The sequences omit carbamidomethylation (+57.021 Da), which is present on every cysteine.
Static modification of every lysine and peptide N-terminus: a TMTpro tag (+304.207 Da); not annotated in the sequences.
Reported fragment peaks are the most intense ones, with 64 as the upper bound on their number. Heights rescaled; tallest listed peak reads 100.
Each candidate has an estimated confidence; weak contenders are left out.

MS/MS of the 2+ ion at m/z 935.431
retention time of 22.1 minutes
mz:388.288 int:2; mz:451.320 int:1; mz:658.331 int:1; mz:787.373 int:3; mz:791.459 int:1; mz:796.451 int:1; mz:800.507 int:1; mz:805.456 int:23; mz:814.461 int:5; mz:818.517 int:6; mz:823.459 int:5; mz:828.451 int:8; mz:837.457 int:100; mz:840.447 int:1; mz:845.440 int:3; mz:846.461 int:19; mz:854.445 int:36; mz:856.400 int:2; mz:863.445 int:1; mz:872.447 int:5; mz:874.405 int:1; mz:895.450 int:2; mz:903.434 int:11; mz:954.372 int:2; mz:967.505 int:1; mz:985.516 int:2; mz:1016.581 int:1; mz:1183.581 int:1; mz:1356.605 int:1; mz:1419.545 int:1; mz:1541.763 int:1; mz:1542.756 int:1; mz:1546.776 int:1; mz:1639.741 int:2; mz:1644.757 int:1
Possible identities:
1. HM[Oxidation]S[Phospho]ES[Phospho]PNRK, probability 0.90
Modified residues: oxidation on M2, phosphorylation on S3 and phosphorylation on S5; Elemental formula: C59[13C]14H124N18[15N]4O28P2S; Calculated mass: 1868.8502 Da; Matched intensity: 13%; Bond coverage: 3 of 8; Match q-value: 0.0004; Protein match: Peptidyl-prolyl cis-trans isomerase G (Ppig, A2AR02); Residues: 409-417; Observed mass: 1868.847 Da; Stretches of unproven order: H1-E4, P6-R8
Fragment annotation: 451.320: y1; 658.331: b3-H3PO4; 787.373: b4-H3PO4; 800.507: y4-H2O; 818.517: y4; 903.434: prec-CH4SO 2+; 954.372: b5-H3PO4; 967.505: y5-H2O; 985.516: y5; 1016.581: y6-H3PO4; 1183.581: y7-H3PO4; 1419.545: b8

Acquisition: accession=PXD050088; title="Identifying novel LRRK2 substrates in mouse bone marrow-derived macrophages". The sample material stems from Mus musculus. Experimental condition: material: bone marrow-derived macrophages. Peptides were generated by digestion with trypsin. The spectra come from Orbitrap Eclipse, and fragmentation was by CID.